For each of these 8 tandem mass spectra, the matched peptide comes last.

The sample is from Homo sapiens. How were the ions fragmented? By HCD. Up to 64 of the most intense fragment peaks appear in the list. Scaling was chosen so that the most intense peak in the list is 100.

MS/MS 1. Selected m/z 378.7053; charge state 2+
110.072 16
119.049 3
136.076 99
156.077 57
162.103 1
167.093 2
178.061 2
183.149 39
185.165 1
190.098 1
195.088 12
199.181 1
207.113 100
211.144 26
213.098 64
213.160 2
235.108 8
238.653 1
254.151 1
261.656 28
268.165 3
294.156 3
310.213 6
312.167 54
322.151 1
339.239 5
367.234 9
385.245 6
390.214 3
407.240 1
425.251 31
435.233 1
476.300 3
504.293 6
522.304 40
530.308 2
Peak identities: 156.077: y1+ +H, 213.098: y2+ +G, 312.167: y3+ +V, 425.251: y4+ +L, 522.304: y5+ +P, 261.656: y5++, 235.108: b2+ +AY, 195.088: y2-H2O+, 294.156: y3-H2O+, 407.240: y4-H2O+, 207.113: a2+, 183.149: int. PL-CO, 185.165: int. LV-CO, 211.144: int. PL, 213.160: int. LV, 310.213: int. PLV, 367.234: int. PLVG, 110.072: imm. H, 136.076: imm. Y
Peptide matches: {"AYPLVGH": "99%"}
Formula: C36H53N9O9 | Calculated mass: 755.3966 Da | Error: -0.8 ppm | Matched intensity: 93% | Order taken from the database: A1-Y2

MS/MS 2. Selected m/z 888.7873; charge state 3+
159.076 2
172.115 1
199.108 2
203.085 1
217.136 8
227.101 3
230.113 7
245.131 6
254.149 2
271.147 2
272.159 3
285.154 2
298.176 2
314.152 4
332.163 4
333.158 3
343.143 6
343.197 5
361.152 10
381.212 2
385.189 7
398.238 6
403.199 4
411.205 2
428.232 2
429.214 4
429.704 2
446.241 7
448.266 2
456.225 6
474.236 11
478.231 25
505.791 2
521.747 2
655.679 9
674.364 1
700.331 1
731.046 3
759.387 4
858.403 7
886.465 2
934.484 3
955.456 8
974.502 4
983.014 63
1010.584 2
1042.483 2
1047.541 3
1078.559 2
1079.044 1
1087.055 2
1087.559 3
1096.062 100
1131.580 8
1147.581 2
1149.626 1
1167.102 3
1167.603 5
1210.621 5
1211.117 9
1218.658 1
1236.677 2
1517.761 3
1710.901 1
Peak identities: 858.403: y10+, 429.704: y10++, 955.456: y11+ +P, 478.231: y11++, 1042.483: y12+ +S, 521.747: y12++, 1517.761: y17+, 759.387: y17++, 934.484: y20++ +PPR, 983.014: y21++ +P, 1047.541: y22++ +E, 1096.062: y23++ +P, 1131.580: y24++ +A, 1167.102: y25++ +A, 1210.621: y26++ +S, 245.131: b2+ +ML, 332.163: b3+ +S, 403.199: b4+ +A, 474.236: b5+ +A, 700.331: b7+ +PE, 1147.581: b11+, 974.502: y21-NH3++, 1087.055: y23-H2O++, 314.152: b3-H2O+, 385.189: b4-H2O+, 456.225: b5-H2O+, 217.136: a2+, 446.241: a5+, 159.076: int. SA, 199.108: int. PE-CO, 227.101: int. PE, 230.113: int. SAA, 254.149: int. LSA-H2O, 272.159: int. LSA, 298.176: int. LSP, 343.197: int. LSAA, 448.266: int. PPPR, 674.364: int. PEPPPR, 1087.559: y23-H2O++ isotope, 1167.603: y25++ isotope, 1211.117: y26++ isotope
Peptide matches: {"MLSAAPEPPPRPPPALSPPGSGPGSGSR": "90%"}
Formula: C116H186N34O36S | Calculated mass: 2663.3490 Da | Error: -3.3 ppm | Matched intensity: 83% | Order taken from the database: M1-L2, P9-R11, P12-L16, P19-R28

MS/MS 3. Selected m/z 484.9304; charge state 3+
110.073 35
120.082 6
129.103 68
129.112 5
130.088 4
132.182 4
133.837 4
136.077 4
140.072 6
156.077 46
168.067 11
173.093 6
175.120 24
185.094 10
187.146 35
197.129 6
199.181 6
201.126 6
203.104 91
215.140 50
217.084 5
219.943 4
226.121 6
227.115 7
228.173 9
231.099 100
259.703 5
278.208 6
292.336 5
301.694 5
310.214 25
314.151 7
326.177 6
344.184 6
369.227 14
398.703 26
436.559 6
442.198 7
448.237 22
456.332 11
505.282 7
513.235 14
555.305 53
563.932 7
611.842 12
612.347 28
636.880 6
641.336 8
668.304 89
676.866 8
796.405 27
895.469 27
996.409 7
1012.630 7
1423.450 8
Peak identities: 156.077: y1+ +H, 227.115: y2+ +A, 314.151: y3+ +S, 668.304: y6+ +PQE, 796.405: y7+ +K, 398.703: y7++, 895.469: y8+ +V, 448.237: y8++, 555.305: y10++ +TI, 611.842: y11++ +I, 231.099: b2+ +TE, 344.184: b3+ +I, 326.177: b3-H2O+, 203.104: a2+, 187.146: int. IT-CO, 197.129: int. IT-H2O, 215.140: int. IT, 217.084: int. ES, 226.121: int. PQ, 228.173: int. VK, 442.198: int. PQES, 513.235: int. PQESA, 110.073: imm. H
Peptide matches: {"TEITIVKPQESAH": "99%"}
Formula: C63H105N17O22 | Calculated mass: 1451.7620 Da | Error: +5.1 ppm | Matched intensity: 67% | Order taken from the database: T1-E2, T4-I5, P8-E10

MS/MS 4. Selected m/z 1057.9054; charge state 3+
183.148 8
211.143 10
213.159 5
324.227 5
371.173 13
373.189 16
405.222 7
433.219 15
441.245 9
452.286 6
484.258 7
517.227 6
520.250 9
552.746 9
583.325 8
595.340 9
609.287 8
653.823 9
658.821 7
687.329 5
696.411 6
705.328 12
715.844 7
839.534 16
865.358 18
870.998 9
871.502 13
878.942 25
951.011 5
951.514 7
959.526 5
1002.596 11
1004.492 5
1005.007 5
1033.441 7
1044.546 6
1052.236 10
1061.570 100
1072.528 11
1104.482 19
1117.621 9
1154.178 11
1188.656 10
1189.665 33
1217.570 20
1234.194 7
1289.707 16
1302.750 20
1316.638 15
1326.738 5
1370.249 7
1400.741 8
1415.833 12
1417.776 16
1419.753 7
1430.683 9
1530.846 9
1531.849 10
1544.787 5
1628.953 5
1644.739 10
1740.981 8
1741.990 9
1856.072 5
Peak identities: 1061.570: y9+, 1189.665: y10+ +K, 595.340: y10++, 1302.750: y11+ +L, 1415.833: y12+ +L, 1628.953: y14+ +NV, 1856.072: y17+ +GGI, 1154.178: y22++, 1234.194: y23++ +C[+57.0215], 1326.738: y25++ +GQ, 1370.249: y26++ +S, 959.526: y27+++ +H, 1530.846: y29++ +AI, 433.219: b4+, 520.250: b5+ +S, 705.328: b7+ +GQ, 865.358: b8+ +C[+57.0215], 1033.441: b10+ +PA, 517.227: b10++, 1104.482: b11+ +A, 552.746: b11++, 1217.570: b12+ +I, 609.287: b12++, 1316.638: b13+ +V, 658.821: b13++, 687.329: b14++ +G, 1430.683: b15+ +G, 715.844: b15++, 878.942: b18++ +INV, 1044.546: y9-NH3+, 1289.707: y24-NH3++, 405.222: a4+, 1052.236: precursor-NH3+++, 213.159: int. IV, 441.245: int. KPNT, 452.286: int. PAAIV
Peptide matches: {"[-17.0265]-QAIHSGQC[+57.0215]PAAIVGGINVLLKPNTSVQFLR": "99%"}
Formula: C141H231N41O40S | Calculated mass: 3170.7023 Da | Error: -2.5 ppm | Matched intensity: 65% | Order taken from the database: A2-I3, G6-Q7, P9-A10, N17-V18, P22-R30

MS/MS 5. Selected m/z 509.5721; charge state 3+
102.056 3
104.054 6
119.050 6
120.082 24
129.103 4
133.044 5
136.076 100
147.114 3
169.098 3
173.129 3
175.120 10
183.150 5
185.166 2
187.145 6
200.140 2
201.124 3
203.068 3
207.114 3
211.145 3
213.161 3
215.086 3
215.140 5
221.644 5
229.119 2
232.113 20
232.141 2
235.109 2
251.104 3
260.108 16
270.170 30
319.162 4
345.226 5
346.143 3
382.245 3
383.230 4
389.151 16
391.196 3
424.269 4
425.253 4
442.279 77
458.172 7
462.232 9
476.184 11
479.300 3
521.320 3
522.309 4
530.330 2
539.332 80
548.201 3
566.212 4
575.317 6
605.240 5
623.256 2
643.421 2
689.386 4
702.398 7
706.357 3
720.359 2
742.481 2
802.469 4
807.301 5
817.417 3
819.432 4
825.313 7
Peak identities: 175.120: y1+ +R, 232.141: y2+ +G, 345.226: y3+ +L, 442.279: y4+ +P, 221.644: y4++, 539.332: y5+ +P, 270.170: y5++, 702.398: y6+ +Y, 817.417: y7+ +D, 260.108: b2+ +C[+57.0215]V, 389.151: b3+ +E, 476.184: b4+ +S, 623.256: b5+ +F, 825.313: b7+ +SD, 424.269: y4-H2O+, 425.253: y4-NH3+, 522.309: y5-NH3+, 458.172: b4-H2O+, 605.240: b5-H2O+, 807.301: b7-H2O+, 133.044: a1+, 232.113: a2+, 183.150: int. PL-CO, 201.124: int. VE-CO, 203.068: int. SD, 207.114: int. SF-CO, 211.145: int. PL, 229.119: int. VE, 235.109: int. SF, 102.056: imm. E, 120.082: imm. F, 136.076: imm. Y
Peptide matches: {"C[+57.0215]VESFSDYPPLGR": "99%"}
Formula: C67H99N17O22S | Calculated mass: 1525.6871 Da | Error: +4.8 ppm | Matched intensity: 80% | Order taken from the database: C1-V2

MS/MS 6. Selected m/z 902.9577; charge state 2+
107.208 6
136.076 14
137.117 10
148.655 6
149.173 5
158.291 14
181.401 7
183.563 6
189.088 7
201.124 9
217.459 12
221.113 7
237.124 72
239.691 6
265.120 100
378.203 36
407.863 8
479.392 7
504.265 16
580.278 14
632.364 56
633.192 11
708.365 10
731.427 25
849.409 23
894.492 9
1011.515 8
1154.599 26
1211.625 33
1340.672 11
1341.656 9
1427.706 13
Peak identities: 221.113: y2+ +TT, 504.265: y5+ +PVS, 632.364: y6+ +K, 731.427: y7+ +V, 894.492: y8+ +Y, 1154.599: y10+ +PY, 1211.625: y11+ +G, 1340.672: y12+ +E, 1427.706: y13+ +S, 265.120: b2+ +TY, 378.203: b3+ +L, 237.124: a2+, 189.088: int. ST, 201.124: int. LS, 136.076: imm. Y
Peptide matches: {"TYLSEGPYYVKPVSTT": "99%"}
Formula: C84H125N17O27 | Calculated mass: 1803.8931 Da | Error: +4.3 ppm | Matched intensity: 73% | Order taken from the database: T1-Y2, P7-Y8, P12-S14

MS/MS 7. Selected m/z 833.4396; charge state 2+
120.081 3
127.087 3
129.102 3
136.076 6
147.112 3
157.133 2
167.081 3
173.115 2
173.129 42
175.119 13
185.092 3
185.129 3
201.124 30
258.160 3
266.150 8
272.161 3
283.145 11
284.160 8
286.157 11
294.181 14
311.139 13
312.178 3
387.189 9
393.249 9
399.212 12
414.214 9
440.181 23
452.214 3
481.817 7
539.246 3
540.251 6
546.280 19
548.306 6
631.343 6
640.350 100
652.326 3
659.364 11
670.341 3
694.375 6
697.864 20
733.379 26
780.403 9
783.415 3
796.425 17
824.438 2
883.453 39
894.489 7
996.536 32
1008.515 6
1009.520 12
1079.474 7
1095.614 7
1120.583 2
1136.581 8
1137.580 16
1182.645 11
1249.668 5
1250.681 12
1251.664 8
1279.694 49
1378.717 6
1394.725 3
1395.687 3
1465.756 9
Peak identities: 175.119: y1+ +R, 312.178: y2+ +H, 399.212: y3+ +S, 546.280: y4+ +F, 659.364: y5+ +L, 796.425: y6+ +H, 883.453: y7+ +S, 996.536: y8+ +I, 1095.614: y9+ +V, 548.306: y9++, 1182.645: y10+ +S, 1279.694: y11+ +P, 640.350: y11++, 1394.725: y12+ +D, 697.864: y12++, 1465.756: y13+ +A, 733.379: y13++, 201.124: b2+ +TV, 272.161: b3+ +A, 387.189: b4+ +D, 670.341: b7+ +PSV, 783.415: b8+ +I, 631.343: y11-H2O++, 652.326: b7-H2O+, 1249.668: b12-H2O+, 173.129: a2+, 824.438: precursor-H2O++, 167.081: int. PS-H2O, 185.092: int. PS, 266.150: int. PSV-H2O, 284.160: int. PSV, 120.081: imm. F
Peptide matches: {"TVADPSVISHLFSHR": "99%"}
Formula: C74H116N22O22 | Calculated mass: 1664.8635 Da | Error: +0.7 ppm | Matched intensity: 68% | Order taken from the database: T1-V2

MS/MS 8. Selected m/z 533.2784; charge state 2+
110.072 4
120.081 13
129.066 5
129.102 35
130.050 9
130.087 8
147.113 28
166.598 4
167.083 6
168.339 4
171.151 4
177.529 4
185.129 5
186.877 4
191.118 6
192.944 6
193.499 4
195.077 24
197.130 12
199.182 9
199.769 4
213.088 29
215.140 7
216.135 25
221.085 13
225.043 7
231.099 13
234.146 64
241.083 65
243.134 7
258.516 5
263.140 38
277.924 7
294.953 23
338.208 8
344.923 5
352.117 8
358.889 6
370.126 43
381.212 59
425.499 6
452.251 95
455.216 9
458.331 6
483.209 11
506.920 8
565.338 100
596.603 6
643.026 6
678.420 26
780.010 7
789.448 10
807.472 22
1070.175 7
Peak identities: 147.113: y1+ +K, 234.146: y2+ +S, 381.212: y3+ +F, 452.251: y4+ +A, 565.338: y5+ +I, 678.420: y6+ +I, 129.102: y1-H2O+, 130.087: y1-NH3+, 216.135: y2-H2O+, 789.448: y7-H2O+, 241.083: b2-H2O+, 370.126: b3-H2O+, 483.209: b4-H2O+, 231.099: a2+, 185.129: int. IA, 215.140: int. EI-CO, 243.134: int. EI, 120.081: imm. F
Peptide matches: {"EEEIIAFSK": "99%"}
Formula: C48H76N10O17 | Calculated mass: 1064.5390 Da | Error: +3.1 ppm | Matched intensity: 65% | Order taken from the database: none